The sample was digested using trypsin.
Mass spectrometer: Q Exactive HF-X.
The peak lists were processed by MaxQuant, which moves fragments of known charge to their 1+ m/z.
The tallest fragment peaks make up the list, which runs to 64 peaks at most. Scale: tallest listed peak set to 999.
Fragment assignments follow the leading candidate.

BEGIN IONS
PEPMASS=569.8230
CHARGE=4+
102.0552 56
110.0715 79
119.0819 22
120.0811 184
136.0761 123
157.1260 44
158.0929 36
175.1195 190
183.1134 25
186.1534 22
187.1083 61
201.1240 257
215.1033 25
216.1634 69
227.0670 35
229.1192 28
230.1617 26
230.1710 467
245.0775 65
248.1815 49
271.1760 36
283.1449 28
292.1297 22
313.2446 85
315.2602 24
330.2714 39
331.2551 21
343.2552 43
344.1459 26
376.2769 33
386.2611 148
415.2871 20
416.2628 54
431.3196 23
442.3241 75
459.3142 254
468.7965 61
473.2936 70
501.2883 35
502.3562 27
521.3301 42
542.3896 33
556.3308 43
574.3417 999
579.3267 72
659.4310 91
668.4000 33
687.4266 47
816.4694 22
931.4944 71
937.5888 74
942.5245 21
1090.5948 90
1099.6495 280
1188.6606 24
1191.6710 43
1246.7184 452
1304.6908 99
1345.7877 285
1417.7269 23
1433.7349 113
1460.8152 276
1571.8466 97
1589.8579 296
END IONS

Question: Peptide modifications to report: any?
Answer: Yep: a TMT 6/10/11-plex tag on K2 and a TMT 6/10/11-plex tag on K10.

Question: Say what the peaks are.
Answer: {"y1 +R": 175.1195, "y4 +GAI": 416.2628, "y5 +Y": 579.3267, "y6^2 +K[TMT6plex]": 468.7965, "y7 +Y": 1099.6495, "y8 +F": 1246.7184, "y9 +V": 1345.7877, "y10 +D": 1460.8152, "y11 +E": 1589.8579, "b2 +TK[TMT6plex]": 459.3142, "b2^2": 230.1617, "b3 +D": 574.3417, "b4 +I": 687.4266, "b5 +E": 816.4694, "b6 +D": 931.4944, "y1-NH3": 158.0929, "y2-NH3": 271.1760, "y11-H2O": 1571.8466, "b3-H2O": 556.3308, "a2": 431.3196, "a4": 659.4310, "internal-DV-CO": 187.1083, "internal-DI-CO": 201.1240, "internal-DV": 215.1033, "internal-ED-H2O": 227.0670, "internal-DI": 229.1192, "internal-ED": 245.0775, "internal-YGA": 292.1297, "internal-EDV": 344.1459, "internal-K[TMT6plex]D": 473.2936, "internal-YK[TMT6plex]": 521.3301, "internal-FYK[TMT6plex]": 668.4000, "immonium E": 102.0552, "immonium F": 120.0811, "immonium Y": 136.0761, "cleaved tag": 230.1710}

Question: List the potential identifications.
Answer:
* TK[TMT6plex]DIEDVFYK[TMT6plex]YGAIR (0.99)

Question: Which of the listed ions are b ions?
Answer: b2, b3, b4, b5 and b6.

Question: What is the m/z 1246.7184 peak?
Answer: The peak at m/z 1246.7184 is the ion y8, which here means the last 8 residues (FYKYGAIR), charge 1+.